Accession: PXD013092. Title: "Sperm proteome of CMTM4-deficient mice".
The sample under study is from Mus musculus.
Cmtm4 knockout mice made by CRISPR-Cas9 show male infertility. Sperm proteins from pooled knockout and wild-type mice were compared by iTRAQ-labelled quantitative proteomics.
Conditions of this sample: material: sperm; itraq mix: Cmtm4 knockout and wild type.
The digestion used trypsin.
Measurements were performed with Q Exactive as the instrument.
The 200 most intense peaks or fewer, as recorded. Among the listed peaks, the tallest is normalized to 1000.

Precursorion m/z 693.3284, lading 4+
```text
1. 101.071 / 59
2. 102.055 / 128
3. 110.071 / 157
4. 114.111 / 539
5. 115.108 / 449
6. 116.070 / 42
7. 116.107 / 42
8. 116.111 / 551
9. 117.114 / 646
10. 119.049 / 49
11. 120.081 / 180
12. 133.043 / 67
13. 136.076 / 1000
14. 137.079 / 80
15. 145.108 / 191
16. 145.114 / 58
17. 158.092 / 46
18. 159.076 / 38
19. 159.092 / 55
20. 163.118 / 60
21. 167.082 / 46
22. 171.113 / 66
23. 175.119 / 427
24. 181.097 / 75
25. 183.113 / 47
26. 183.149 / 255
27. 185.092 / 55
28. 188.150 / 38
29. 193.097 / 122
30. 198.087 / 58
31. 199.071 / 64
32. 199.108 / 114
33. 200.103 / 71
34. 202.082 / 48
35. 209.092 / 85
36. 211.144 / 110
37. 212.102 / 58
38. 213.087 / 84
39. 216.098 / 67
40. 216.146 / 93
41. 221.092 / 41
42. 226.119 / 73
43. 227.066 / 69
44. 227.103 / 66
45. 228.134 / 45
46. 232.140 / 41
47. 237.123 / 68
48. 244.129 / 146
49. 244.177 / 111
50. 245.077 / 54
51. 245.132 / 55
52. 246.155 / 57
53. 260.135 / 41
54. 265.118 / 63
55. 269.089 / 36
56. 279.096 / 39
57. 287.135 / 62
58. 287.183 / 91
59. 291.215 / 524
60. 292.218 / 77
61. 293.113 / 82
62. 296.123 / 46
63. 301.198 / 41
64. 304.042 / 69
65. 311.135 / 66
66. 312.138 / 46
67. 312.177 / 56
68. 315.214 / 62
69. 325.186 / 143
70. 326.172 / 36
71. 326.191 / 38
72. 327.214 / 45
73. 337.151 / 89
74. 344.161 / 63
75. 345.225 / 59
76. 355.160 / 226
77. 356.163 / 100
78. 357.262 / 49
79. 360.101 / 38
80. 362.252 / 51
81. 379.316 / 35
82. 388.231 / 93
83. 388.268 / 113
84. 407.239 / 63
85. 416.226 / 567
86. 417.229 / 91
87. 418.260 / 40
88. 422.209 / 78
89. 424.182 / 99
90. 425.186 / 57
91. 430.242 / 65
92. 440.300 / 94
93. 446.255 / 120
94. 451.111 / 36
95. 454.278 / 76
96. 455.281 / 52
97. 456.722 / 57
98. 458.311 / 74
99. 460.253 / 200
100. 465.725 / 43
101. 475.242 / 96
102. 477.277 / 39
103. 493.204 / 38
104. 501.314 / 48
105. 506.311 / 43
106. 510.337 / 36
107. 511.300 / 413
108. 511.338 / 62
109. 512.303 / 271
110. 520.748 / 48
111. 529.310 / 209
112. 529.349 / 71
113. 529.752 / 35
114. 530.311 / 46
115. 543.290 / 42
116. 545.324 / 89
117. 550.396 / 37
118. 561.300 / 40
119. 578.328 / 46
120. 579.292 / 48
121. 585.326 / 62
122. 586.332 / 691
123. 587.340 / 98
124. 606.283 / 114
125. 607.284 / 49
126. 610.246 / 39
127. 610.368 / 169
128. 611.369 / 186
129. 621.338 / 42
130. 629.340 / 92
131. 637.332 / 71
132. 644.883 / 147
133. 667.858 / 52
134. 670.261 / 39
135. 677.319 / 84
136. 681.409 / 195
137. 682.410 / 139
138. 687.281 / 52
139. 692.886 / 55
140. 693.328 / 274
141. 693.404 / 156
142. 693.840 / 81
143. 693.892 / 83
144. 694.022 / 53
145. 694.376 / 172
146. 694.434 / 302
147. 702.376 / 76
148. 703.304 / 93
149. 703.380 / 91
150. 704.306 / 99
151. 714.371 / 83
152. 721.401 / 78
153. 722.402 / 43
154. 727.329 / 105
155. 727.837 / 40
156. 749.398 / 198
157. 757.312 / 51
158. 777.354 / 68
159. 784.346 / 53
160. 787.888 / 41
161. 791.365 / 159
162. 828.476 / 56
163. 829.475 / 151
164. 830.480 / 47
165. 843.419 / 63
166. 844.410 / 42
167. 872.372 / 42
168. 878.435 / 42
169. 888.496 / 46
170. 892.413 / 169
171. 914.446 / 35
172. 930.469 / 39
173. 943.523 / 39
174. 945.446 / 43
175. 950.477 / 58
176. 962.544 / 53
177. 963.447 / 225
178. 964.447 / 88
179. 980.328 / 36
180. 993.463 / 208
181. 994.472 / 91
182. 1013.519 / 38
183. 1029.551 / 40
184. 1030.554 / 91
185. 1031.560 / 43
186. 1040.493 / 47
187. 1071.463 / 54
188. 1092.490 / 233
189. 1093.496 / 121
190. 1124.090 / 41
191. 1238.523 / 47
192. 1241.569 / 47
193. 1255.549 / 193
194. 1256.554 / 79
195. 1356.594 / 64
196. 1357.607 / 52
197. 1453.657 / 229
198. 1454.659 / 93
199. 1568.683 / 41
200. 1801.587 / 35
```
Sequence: [iTRAQ4plex]-AAEIGYEDPINPTYEATNAMYHR, probability 99%
Modifications: an iTRAQ 4-plex tag on the N-terminus | Molecular formula: C119[13C]3H180N31[15N]O40S | Matched intensity: 57% | Bond coverage: 21 of 22 | Protein match: Proline dehydrogenase 1, mitochondrial (Prodh, Q9WU79) | Residues: 453-475 | Observed mass: 2769.284 Da | Residues the ladder does not order: P9-I10
Explained peaks:
imm. E 102.055
imm. H 110.071
reporter ion 114.111
reporter ion 115.108
reporter ion 116.107
reporter ion 116.111
reporter ion 117.114
imm. Y 136.076
imm. Y M+1 137.079
whole tag 145.108
y1-NH3 158.092
int. IG 171.113
y1 175.119
int. PT-H2O 181.097
int. PI-CO 183.149
int. DP-CO 185.092
a1 188.150
int. GY-CO 193.097
int. TN-H2O 198.087
int. PT 199.108
int. PI 211.144
int. NP 212.102
int. DP 213.087
int. TN 216.098
b1 216.146
int. GY 221.092
int. ED-H2O 227.066
int. IN 228.134
int. TY-CO 237.123
int. ED 245.077
int. TY 265.118
int. ATN 287.135
b2 287.183
int. YE 293.113
y2 312.177
int. PIN 325.186
int. DPI 326.172
int. PIN M+1 326.191
a3 388.231
b3 416.226
b3 M+1 417.229
y3 475.242
a4 501.314
b4-H2O 511.300
b4-H2O M+1 512.303
b4 529.310
b4 M+1 530.311
b5 586.332
b5 M+1 587.340
y4 606.283
y4 M+1 607.284
y5 677.319
p^4 693.328
a6 721.401
a6 M+1 722.402
y12^2 727.329
y12^2 M+1 727.837
b6 749.398
y13^2 784.346
y6 791.365
b7 878.435
y7 892.413
y8-H2O 945.446
y8 963.447
y8 M+1 964.447
b8 993.463
b8 M+1 994.472
y9 1092.490
y9 M+1 1093.496
y10-NH3 1238.523
y10 1255.549
y10 M+1 1256.554
y11 1356.594
y11 M+1 1357.607
y12 1453.657
y12 M+1 1454.659